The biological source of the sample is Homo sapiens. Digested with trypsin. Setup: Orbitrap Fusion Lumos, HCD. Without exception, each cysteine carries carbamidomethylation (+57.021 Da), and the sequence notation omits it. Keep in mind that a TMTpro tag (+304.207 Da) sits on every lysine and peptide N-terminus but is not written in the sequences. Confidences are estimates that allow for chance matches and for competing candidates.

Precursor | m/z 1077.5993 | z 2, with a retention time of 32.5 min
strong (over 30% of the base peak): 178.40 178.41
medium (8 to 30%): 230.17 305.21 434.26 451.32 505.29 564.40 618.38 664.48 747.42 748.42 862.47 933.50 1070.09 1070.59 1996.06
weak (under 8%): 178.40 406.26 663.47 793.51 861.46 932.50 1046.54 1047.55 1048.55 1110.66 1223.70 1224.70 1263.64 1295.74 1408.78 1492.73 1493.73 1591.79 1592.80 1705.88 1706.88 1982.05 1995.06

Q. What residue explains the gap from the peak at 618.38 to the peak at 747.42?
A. The gap amounts to 129.04; the matching residue is glutamate (E) at residue mass 129.04.

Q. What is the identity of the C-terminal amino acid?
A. Lysine (K).

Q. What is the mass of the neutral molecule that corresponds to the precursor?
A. In daltons, 2153.184, from (m/z − 1.00728) × 2.

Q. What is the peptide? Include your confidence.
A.
1. EALENANTNTEVLK, probability 99%

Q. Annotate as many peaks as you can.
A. {"451.32": "y1", "564.40": "y2", "663.47": "y3", "434.26": "b1", "505.29": "b2", "618.38": "b3", "747.42": "b4", "861.46": "b5", "932.50": "b6", "1046.54": "b7", "406.26": "a1", "305.21": "intact tag", "1047.55": "b7 iso1", "1048.55": "b7 iso2"}